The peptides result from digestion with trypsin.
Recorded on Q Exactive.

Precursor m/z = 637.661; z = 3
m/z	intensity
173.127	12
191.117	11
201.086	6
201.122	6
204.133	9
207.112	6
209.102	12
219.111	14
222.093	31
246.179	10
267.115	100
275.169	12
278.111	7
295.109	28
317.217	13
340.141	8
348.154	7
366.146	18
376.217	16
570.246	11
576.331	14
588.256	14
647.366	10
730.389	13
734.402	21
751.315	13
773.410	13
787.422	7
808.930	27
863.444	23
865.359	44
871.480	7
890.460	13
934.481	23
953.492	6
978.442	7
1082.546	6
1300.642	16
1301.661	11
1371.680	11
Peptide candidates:
1. MYAFEIERPGTIADAVK 0.90
Modified residues: none | Molecular formula: C86H135N21O26S | Monoisotopic mass: 1909.9608 Da | Bond coverage: 6 of 16 | Precursor neutral mass: 1909.961 Da | Residues the ladder does not order: F4-R8, P9-D14, V16-K17
Annotation: 246.179 = y2, 267.115 = a2, 295.109 = b2, 317.217 = y3, 348.154 = int(AFE), 366.146 = b3, 773.410 = y14 2+, 808.930 = y15 2+, 871.480 = y9, 890.460 = y16 2+